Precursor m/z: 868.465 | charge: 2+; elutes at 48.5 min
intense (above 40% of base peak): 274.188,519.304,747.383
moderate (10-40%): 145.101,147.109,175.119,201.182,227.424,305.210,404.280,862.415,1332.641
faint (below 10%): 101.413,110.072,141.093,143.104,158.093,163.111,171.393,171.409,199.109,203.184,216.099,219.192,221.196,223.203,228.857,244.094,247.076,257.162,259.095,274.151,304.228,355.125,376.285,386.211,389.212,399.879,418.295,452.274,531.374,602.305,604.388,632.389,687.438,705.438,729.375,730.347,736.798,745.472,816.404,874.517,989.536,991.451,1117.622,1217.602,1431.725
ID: (itraq8)-VDILEN(deam)QVMDVR (fair, 70%); (itraq8)-VDLLEN(deam)QVMDVR (speculative, 30%)
Leucine and isoleucine cannot be told apart here.
Observed mass: 1734.915 Da
Ion assignments (first sequence):
y1	175.119
y2	274.188
y3	389.212
y6	747.383
y7	862.415
y8	991.451
y10	1217.602
y11	1332.641
b1	404.280
b2	519.304
b3	632.389
b4	745.472
b5	874.517
b6	989.536
b7	1117.622
y1-NH3	158.093
y2-NH3	257.162
y5-NH3	602.305
y6-H2O	729.375
y6-NH3	730.347
a1	376.285
a3	604.388
N(deam)Q-CO internal	216.099
N(deam)Q internal	244.094
MD internal	247.076
tag ion	305.210

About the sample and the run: The sample derives from Capra hircus. Digestion protease: trypsin. MS used: Q Exactive HF.